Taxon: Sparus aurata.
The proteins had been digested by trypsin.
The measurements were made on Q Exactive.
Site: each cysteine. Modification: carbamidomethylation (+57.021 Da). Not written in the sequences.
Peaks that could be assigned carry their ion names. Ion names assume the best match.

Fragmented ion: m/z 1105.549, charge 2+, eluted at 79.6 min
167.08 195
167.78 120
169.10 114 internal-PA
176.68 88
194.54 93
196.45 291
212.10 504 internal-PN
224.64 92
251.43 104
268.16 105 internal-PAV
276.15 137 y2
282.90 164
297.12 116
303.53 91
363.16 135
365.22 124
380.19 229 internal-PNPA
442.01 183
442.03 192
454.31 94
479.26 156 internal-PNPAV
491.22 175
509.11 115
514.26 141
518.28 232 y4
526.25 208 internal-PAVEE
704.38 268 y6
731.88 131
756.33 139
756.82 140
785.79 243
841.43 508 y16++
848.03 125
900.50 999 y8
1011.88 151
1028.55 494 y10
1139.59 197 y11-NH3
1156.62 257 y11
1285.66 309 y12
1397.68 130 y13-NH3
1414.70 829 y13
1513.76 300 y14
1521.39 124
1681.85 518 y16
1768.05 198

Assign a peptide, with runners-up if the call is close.
STEPNPAVEEQGAPVSVELEK 0.99

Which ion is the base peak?
The peak at m/z 900.50 belongs to y8, i.e. the last 8 residues (PVSVELEK), charge 1+.

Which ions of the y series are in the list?
y2, y4, y6, y8, y10, y11, y12, y13, y14 and y16.

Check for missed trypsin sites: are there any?
No, none.

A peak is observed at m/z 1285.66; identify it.
Ion y12 is the peak at m/z 1285.66: the last 12 residues (EQGAPVSVELEK), charge 1+.